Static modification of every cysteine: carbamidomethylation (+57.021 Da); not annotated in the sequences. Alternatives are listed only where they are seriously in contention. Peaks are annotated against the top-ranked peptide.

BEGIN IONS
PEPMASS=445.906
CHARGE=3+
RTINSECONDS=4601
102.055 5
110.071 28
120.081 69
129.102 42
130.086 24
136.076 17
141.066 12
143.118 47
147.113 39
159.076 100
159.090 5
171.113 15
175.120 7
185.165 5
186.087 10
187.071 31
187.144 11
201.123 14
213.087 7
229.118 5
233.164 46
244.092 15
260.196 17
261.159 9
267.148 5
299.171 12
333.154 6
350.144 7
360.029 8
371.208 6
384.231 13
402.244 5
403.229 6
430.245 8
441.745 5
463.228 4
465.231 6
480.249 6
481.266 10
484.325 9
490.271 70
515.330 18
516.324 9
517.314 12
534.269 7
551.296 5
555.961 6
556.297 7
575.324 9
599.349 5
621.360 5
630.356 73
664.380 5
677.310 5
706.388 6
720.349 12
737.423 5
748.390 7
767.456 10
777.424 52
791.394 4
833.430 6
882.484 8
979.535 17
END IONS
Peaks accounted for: immonium H (110.07) | y1-H2O (129.10) | y1-NH3 (130.09) | y1 (147.11) | a2 (159.08) | immonium W (159.09) | b2 (187.07) | b3 (244.09) | y2 (260.20) | internal PDH (350.14) | internal IAW (371.21) | y6++ (384.23) | y7++ (441.75) | internal LPDH (463.23) | y8-H2O++ (481.27) | y8++ (490.27) | y4 (517.31) | internal PDHIA (534.27) | y10++ (575.32) | internal PDHIAW (720.35) | y6 (767.46) | y7 (882.48) | y8 (979.54)
Possible peptides:
- DAGLPDHIAWIK (prob. 0.99)
Calculated mass: 1334.6983 Da
Bond coverage: 8 of 11
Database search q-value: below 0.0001
Measured neutral mass: 1334.696 Da

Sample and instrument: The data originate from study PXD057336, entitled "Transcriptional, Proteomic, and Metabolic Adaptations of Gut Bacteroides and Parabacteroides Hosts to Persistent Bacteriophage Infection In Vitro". Protease: trypsin. Instrument: Orbitrap Exploris 480, HCD.